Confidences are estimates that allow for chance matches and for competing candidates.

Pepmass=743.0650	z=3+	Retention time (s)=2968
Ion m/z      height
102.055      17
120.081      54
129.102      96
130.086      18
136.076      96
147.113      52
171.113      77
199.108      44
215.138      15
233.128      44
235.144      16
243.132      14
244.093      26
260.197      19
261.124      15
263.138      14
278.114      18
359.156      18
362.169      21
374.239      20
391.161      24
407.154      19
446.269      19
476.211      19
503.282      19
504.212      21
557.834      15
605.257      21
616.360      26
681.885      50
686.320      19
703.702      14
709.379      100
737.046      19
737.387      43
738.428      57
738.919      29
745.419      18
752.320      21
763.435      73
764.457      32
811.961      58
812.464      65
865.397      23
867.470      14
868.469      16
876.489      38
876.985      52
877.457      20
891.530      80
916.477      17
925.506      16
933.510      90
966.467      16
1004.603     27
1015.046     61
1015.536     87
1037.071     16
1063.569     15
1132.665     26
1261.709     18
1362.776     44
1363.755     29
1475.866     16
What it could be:
  TPYNEFITEQIKFLENLK, probability 99%
Precursor error: +7.1 ppm
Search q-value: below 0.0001
Protein match: 2-dehydropantoate 2-reductase (MMP0672, Q6LZF7)
Neutral mass: 2226.173 Da
Assignments:
102.055 → immonium E
120.081 → immonium F
129.102 → y1-18
130.086 → y1-17
136.076 → immonium Y
147.113 → y1
171.113 → a2
199.108 → b2
215.138 → int IT
233.128 → int PY-28
243.132 → int LE
244.093 → int NE
260.197 → y2
261.124 → int PY
278.114 → int YN
359.156 → int TEQ
362.169 → b3
374.239 → y3
391.161 → int NEF
407.154 → int YNE
446.269 → y7^2
476.211 → b4
503.282 → y4
504.212 → int PYNE
557.834 → y9-18^2
605.257 → b5
616.360 → y5
681.885 → y11^2
709.379 → y17^3
737.046 → p-18^3
737.387 → p-17^3
738.428 → y12^2
745.419 → y6-18
752.320 → b6
763.435 → y6
811.961 → y13^2
812.464 → y13^2 13C
865.397 → b7
867.470 → y14-18^2
876.489 → y14^2
876.985 → y14^2 13C
891.530 → y7
933.510 → y15^2
966.467 → b8
1004.603 → y8
1015.046 → y16^2
1063.569 → y17^2
1132.665 → y9
1261.709 → y10
1362.776 → y11
1475.866 → y12

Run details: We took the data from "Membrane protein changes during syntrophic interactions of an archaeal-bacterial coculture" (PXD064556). The study's record names Nitratidesulfovibrio vulgaris str. Hildenborough and Methanococcus maripaludis S2. Digestion enzyme: trypsin. The mass spectrometer used was Orbitrap Exploris 480, with HCD as the fragmentation method.